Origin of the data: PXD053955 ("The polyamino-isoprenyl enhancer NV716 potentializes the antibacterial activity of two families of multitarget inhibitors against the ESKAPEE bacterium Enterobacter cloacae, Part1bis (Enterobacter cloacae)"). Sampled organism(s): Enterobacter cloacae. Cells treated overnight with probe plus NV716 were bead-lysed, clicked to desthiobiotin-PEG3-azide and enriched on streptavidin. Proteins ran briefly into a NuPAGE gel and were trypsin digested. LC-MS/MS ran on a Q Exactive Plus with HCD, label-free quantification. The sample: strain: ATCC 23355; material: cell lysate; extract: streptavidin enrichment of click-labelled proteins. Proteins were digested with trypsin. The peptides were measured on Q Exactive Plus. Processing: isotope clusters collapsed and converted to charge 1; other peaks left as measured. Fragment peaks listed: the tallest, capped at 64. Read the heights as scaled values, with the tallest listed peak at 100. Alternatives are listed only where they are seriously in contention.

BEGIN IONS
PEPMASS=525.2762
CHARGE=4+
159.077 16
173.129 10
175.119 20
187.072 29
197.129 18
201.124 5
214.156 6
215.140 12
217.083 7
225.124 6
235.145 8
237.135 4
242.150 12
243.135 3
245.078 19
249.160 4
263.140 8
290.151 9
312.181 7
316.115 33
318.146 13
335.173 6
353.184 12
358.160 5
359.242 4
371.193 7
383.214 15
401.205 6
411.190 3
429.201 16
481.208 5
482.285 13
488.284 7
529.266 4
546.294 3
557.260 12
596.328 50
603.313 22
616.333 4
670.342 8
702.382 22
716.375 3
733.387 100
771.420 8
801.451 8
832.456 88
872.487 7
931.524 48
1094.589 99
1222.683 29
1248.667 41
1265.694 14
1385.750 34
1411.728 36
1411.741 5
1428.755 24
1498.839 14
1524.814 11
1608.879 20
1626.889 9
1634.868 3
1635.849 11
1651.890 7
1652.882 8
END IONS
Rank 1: ADEIQIYK[Carbamyl]YVVHNVAHR
P(correct): 85%
Chemical formula: C94H144N28O27; Calculated mass: 2097.0756 Da; Error: +0.1 ppm; Cleavages seen: 15 of 16; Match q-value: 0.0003; Stretches of unproven order: A1-D2
Peak annotations: 175.119 is y1, 312.181 is y2, 383.214 is y3, 482.285 is y4, 596.328 is y5, 733.387 is y6, 832.456 is y7, 931.524 is y8, 1094.589 is y9, 1265.694 is y10, 1428.755 is y11, 771.420 is y12^2, 187.072 is b2, 316.115 is b3, 429.201 is b4, 557.260 is b5, 670.342 is b6, 290.151 is y5-NH3^2, 1248.667 is y10-NH3, 1411.728 is y11-NH3, 1524.814 is y12-NH3, 1652.882 is y13-NH3, 411.190 is b4-H2O, 159.077 is a2, 401.205 is a4, 529.266 is a5, 214.156 is internal-IQ-CO, 215.140 is internal-EI-CO, 217.083 is internal-DE-CO, 225.124 is internal-EI-H2O, 235.145 is internal-YV-CO, 237.135 is internal-VH, 242.150 is internal-IQ, 243.135 is internal-EI, 245.078 is internal-DE, 263.140 is internal-YV, 335.173 is internal-YK[Carbamyl], 353.184 is internal-EIQ-H2O, 358.160 is internal-DEI, 371.193 is internal-EIQ